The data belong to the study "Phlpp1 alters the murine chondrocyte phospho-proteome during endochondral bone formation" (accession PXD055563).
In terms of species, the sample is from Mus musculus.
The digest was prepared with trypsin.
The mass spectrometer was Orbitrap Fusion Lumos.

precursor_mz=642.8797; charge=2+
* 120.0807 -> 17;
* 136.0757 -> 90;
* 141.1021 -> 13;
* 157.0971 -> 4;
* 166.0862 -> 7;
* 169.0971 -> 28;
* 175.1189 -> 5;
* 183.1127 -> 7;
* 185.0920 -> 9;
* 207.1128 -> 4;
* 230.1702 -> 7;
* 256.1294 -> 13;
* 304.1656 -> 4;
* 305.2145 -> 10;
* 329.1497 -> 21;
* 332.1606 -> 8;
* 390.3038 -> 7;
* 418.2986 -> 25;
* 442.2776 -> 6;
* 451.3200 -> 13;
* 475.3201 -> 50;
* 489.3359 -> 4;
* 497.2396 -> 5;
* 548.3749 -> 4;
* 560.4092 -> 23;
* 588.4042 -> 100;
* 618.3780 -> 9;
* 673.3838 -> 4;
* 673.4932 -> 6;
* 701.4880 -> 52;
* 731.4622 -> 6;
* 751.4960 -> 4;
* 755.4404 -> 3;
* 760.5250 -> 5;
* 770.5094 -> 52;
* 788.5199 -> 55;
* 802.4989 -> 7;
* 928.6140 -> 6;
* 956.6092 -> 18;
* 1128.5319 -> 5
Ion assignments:
166.09 y1
329.15 y2
497.24 y4
418.30 b1
475.32 b2
588.40 b3
701.49 b4
788.52 b5
956.61 b7
770.51 b5-H2O
390.30 a1
560.41 a3
673.49 a4
760.53 a5
928.61 a7
141.10 int. PA-CO
157.10 int. SP-CO
169.10 int. PA
185.09 int. SP
256.13 int. SPA
332.16 int. PAY
120.08 immonium F
136.08 immonium Y
305.21 cleaved tag
Peptide call: (tmtpro)-LGIISPAYF
Match confidence: very strong, 99%
Chemical formula: C57[13C]7H98N10[15N]2O15; Calculated monoisotopic mass: 1283.7450 Da; Error: -0.1 ppm; Backbone bonds with an ion: 7 of 8; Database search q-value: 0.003; Protein: Derlin-1 (Derl1, Q99J56); Protein's organism: Mus musculus; Termini: one end was not made by the enzyme; Stretches of unproven order: P6-A7